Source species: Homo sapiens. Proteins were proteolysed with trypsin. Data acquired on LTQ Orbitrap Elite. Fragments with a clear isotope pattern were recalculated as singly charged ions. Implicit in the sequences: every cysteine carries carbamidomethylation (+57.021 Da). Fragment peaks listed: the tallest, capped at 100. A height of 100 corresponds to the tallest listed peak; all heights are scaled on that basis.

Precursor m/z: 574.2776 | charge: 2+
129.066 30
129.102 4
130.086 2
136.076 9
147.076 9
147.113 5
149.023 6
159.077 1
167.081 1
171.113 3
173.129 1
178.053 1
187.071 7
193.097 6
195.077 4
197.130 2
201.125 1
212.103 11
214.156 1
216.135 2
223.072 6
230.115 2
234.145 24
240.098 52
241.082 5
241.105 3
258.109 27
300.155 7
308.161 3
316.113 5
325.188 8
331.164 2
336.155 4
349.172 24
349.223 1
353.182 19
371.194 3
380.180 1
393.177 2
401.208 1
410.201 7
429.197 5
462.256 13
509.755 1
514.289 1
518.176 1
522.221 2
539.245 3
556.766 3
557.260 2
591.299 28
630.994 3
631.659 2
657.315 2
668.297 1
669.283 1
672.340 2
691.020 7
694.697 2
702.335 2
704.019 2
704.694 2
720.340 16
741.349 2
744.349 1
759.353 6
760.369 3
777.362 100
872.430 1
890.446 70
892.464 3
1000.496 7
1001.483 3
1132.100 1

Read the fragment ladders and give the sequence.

A precursor at m/z 574.2776 with charge 2+ means a neutral mass of 1146.541 Da.

In the y series, reading runs from the C-terminus and begins at water plus a proton (19.018):
y1 147.113: +128.095 = K
y2 234.145: +87.032 = S
y3 349.172: +115.027 = D
y4 462.256: +113.084 = L/I
y5 591.299: +129.043 = E
y6 720.340: +129.041 = E
y7 777.362: +57.022 = G
y8 890.446: +113.084 = L/I
From the last y ion to the intact peptide (MH+): 257.10 = possibly A + W, or C(+57.02) + P, or E + Q

b series, read from the N-terminus, beginning at a proton (1.007):
b2 258.109: +257.102 = possibly A + W, or C(+57.02) + P, or E + Q
b3 371.194: +113.085 = L/I
b 557.260: +186.066 = possibly W, or A + D, or E + G

These singly charged ions give only part of the sequence: {257.102}LGEELDSK. Read L as L or I.

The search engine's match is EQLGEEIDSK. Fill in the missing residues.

257.102 = EQ (calculated 257.101)
Whole peptide: calculated 1146.540 Da, measured 1146.541.

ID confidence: firm, 99%
Explained peaks: [(129.102, "y1-H2O"), (130.086, "y1-NH3"), (147.113, "y1"), (159.077, "internal GE-CO"), (171.113, "internal LG"), (187.071, "internal GE"), (216.135, "y2-H2O"), (230.115, "a2"), (234.145, "y2"), (240.098, "b2-H2O"), (241.082, "b2-NH3"), (258.109, "b2"), (300.155, "internal LGE"), (316.113, "internal GEE"), (331.164, "y3-H2O"), (349.172, "y3"), (353.182, "b3-H2O"), (371.194, "b3"), (380.180, "y7-H2O(2+)"), (410.201, "b4-H2O"), (429.197, "internal LGEE"), (462.256, "y4"), (509.755, "y9(2+)"), (539.245, "b5-H2O"), (557.260, "b5"), (591.299, "y5"), (702.335, "y6-H2O"), (720.340, "y6"), (759.353, "y7-H2O"), (777.362, "y7"), (872.430, "y8-H2O"), (890.446, "y8"), (1000.496, "y9-H2O"), (1001.483, "y9-NH3")]